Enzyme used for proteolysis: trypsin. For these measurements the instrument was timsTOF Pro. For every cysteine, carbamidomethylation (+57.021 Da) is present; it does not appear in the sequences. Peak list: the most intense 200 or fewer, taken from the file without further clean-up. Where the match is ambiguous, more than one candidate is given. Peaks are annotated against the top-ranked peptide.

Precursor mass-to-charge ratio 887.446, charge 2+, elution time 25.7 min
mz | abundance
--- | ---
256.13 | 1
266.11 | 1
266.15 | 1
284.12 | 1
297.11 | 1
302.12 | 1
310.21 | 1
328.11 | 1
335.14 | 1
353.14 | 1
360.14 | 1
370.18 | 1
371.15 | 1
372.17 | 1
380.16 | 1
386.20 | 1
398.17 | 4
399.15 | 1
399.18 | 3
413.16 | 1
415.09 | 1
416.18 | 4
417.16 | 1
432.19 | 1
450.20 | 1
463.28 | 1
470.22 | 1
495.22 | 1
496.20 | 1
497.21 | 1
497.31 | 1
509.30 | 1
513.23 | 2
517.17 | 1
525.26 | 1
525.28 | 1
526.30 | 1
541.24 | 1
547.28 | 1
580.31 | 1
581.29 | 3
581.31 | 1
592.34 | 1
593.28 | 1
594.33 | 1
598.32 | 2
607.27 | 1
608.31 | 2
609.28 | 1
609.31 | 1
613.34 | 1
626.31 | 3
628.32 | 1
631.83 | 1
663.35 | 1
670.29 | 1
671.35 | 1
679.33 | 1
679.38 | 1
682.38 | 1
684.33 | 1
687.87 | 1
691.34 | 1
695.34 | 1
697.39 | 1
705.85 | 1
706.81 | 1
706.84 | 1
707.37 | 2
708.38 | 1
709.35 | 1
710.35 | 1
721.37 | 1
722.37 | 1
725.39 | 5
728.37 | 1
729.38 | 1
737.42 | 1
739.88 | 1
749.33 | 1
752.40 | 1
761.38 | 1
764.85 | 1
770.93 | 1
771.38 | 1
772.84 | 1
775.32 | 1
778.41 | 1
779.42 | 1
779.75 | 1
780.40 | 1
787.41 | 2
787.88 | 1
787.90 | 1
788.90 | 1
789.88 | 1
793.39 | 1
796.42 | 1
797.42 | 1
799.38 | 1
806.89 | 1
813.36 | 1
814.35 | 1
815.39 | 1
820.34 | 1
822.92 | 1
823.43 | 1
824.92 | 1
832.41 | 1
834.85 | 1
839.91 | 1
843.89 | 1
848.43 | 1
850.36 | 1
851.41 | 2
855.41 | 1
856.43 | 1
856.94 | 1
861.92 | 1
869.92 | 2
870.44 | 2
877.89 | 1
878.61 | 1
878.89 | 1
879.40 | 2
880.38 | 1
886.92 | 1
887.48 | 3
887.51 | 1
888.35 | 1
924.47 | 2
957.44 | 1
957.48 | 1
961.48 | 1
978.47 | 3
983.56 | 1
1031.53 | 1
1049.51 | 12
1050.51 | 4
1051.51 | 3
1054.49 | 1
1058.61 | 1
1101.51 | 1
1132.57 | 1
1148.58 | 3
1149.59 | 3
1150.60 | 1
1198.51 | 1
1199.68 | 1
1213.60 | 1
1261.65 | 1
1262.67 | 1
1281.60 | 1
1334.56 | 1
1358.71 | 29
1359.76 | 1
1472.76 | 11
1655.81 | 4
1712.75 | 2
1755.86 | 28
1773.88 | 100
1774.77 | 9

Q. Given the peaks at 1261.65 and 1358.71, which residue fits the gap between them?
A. The peaks are 97.06 apart, matching proline (P) with residue mass 97.05.

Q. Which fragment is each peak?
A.
ion	m/z
b3-H2O	284.12
int. EET	360.14
b4-H2O	398.17
b4-NH3	399.15
b4	416.18
y4	463.28
b5-H2O	495.22
b5-NH3	496.20
b5	513.23
y9++	525.26
a6	598.32
b6-H2O	608.31
b6-NH3	609.28
b6-H2O isotope	609.31
b6	626.31
a7	697.39
b7-H2O	707.37
b7-H2O isotope	708.38
y6	721.37
y6 isotope	722.37
b7	725.39
y13-NH3++	728.37
b8-H2O	778.41
b8-H2O isotope	779.42
y14++	787.41
y14++ isotope	787.90
b8	796.42
y15++	822.92
y15++ isotope	823.43
y7-H2O	832.41
b9	924.47
y8	978.47
y9	1049.51
y9 isotope	1050.51
y9 2nd isotope	1051.51
y10	1148.58
y10 isotope	1149.59
y10 2nd isotope	1150.60
y11	1261.65
y12	1358.71
y13	1472.76
precursor	1773.88

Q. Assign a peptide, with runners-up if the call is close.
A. EATNPLVAQEEETSKK
Probability correct: 99%

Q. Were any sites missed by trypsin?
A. The peptide has 1, after K15.

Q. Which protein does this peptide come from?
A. Protein disulfide-isomerase (A0A8C7S557, Oncorhynchus mykiss), residues 479 to 494 (shared; other genes: 6).

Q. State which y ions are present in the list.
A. y4, y6, y8, y9, y10, y11, y12, y13, y14 and y15.